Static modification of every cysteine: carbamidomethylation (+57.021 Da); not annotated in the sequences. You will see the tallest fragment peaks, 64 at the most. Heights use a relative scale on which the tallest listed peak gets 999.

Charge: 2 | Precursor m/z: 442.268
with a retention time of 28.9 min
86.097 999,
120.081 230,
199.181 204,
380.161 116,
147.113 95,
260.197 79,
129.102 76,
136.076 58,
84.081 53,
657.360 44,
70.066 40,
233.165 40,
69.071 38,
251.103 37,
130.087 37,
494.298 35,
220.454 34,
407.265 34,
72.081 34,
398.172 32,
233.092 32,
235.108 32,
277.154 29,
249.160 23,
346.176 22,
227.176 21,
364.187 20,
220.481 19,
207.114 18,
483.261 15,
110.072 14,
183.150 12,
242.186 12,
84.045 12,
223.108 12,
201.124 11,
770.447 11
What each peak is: y1 +K at 147.11, y2 +I at 260.20, y3 +F at 407.27, y4 +S at 494.30, y5 +Y at 657.36, y6 +I at 770.45, b2 +II at 227.18, y1-H2O at 129.10, y1-NH3 at 130.09, y2-H2O at 242.19, a2 at 199.18, SF-CO internal at 207.11, YS-CO internal at 223.11, YS-H2O internal at 233.09, SF internal at 235.11, IY-CO internal at 249.16, YS internal at 251.10, IY internal at 277.15, IYS-H2O internal at 346.18, IYS internal at 364.19, YSF-H2O internal at 380.16, YSF internal at 398.17, immonium K-NH3 at 84.08, immonium L/I at 86.10, immonium F at 120.08, immonium Y at 136.08
Call: IIYSFIK
How sure: confident, 99%
Modified residues: none
Calculated mass: 882.5215 Da
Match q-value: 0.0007

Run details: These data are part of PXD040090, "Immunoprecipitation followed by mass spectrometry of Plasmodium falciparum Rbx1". Sample source (organism): Plasmodium falciparum 3D7. Sample details: genotype: episomal PfRbx1-myc expression; treatment: Myc-Trap immunoprecipitation; extract: anti-Myc immunoprecipitate eluate. Digestion of the proteins employed trypsin. The measurements used Q Exactive HF as the mass spectrometer and HCD for fragmentation.